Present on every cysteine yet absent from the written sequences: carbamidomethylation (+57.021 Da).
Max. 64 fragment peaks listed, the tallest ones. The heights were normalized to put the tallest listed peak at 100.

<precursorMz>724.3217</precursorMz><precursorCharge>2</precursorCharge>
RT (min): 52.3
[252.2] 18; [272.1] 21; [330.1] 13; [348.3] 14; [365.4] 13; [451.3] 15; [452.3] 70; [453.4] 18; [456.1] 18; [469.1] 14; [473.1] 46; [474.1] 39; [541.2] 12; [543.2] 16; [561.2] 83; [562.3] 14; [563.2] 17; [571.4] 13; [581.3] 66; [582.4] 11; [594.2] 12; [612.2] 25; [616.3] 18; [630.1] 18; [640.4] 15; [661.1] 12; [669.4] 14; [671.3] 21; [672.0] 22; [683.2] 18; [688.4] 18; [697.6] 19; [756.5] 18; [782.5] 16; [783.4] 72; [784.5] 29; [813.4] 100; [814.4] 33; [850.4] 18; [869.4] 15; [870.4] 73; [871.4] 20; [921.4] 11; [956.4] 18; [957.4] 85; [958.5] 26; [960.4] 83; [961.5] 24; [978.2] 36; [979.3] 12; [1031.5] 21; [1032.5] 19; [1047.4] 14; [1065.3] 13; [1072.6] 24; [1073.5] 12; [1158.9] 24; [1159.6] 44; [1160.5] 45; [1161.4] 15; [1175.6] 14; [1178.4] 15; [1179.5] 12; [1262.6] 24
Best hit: QCSDSSAMESLTK(+4)
Est. probability: 0.99
Modifications: a SILAC label on K13
Theoretical neutral mass: 1446.6269 Da
Mass error: +1.4 ppm
Matched intensity: 49%
Cleavages seen: 9 of 12
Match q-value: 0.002
Taxon: Homo sapiens
Precursor neutral mass: 1446.629 Da
Order not fixed by the main ion series: Q1-C2, A7-M8, T12-K13
Ion assignments: {"252.2": "y2", "272.1": "b2-NH3", "365.4": "y3", "452.3": "y4", "453.4": "y4 13C", "473.1": "b4-H2O", "561.2": "b5-NH3", "562.3": "b5-NH3 13C", "581.3": "y5", "582.4": "y5 13C", "783.4": "y7", "784.5": "y7 13C", "850.4": "b8-NH3", "870.4": "y8", "871.4": "y8 13C", "957.4": "y9", "958.5": "y9 13C", "978.2": "b9-H2O", "979.3": "b9-H2O 13C", "1065.3": "b10-H2O", "1072.6": "y10", "1073.5": "y10 13C", "1159.6": "y11", "1178.4": "b11-H2O", "1179.5": "b11-H2O 13C"}

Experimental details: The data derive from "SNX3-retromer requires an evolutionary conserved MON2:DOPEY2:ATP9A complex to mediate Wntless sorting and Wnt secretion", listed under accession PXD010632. The specimen is from Homo sapiens. Sample conditions: strain: RPE-1; material: cell lysate; extract: GFP nanotrap immunoprecipitation; silac channels: GFP (light), GFP-SNX3 (medium), GFP-SNX12 (heavy). Cleavage enzyme: trypsin. Measured on LTQ Orbitrap Velos (CID). Fragments were measured at unit resolution, so match them within 0.5 m/z.